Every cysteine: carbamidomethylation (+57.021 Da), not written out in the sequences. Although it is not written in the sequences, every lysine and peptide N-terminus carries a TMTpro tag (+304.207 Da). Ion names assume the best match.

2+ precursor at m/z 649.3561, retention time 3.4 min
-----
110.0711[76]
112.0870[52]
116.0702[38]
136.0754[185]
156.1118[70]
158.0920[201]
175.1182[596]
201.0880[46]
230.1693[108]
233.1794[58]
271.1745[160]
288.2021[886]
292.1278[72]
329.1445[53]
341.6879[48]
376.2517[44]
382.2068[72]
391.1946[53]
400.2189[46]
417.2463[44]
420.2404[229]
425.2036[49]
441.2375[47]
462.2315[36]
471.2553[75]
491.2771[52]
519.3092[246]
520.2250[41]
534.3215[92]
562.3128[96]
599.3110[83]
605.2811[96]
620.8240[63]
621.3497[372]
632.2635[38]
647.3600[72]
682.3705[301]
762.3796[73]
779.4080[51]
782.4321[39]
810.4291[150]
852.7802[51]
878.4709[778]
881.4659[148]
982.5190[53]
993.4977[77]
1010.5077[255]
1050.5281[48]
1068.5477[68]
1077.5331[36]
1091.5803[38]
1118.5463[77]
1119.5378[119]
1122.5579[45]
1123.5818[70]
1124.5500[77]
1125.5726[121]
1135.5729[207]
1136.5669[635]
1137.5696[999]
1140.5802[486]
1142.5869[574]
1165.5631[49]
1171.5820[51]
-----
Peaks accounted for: 112.0870 is imm R-NH3, 136.0754 is imm Y, 158.0920 is y(1)-NH3, 175.1182 is y(1), 201.0880 is int(AE), 271.1745 is y(2)-NH3, 288.2021 is y(2), 292.1278 is int(YQ), 329.1445 is int(QAE), 391.1946 is int(VYQ), 400.2189 is y(3)-NH3, 417.2463 is y(3), 420.2404 is b(1), 462.2315 is int(VYQA), 471.2553 is y(4)-NH3, 519.3092 is b(2), 599.3110 is y(5)-NH3, 682.3705 is b(3), 762.3796 is y(6)-NH3, 779.4080 is y(6), 782.4321 is a(4), 810.4291 is b(4), 878.4709 is y(7), 881.4659 is b(5), 982.5190 is a(6), 1010.5077 is b(6), 1123.5818 is b(7)
Top hit: DVYQAELR
How sure: 0.99
Competing matches: none
Modified residues: only the fixed ones | Molecular formula: C51[13C]7H93N13[15N]2O18 | Theoretical neutral mass: 1296.6999 Da | Share of listed intensity explained: 49% | Cleavages seen: 7 of 7 | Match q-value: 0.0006 | Source protein: Glial fibrillary acidic protein (GFAP, P14136) | Residues: 114-121 | Observed mass: 1296.698 Da | Termini: one end was not made by the enzyme | Residues the ladder does not order: none

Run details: Source organism: Homo sapiens. For digestion, trypsin was used. MS/MS on Orbitrap Astral, fragmentation by HCD.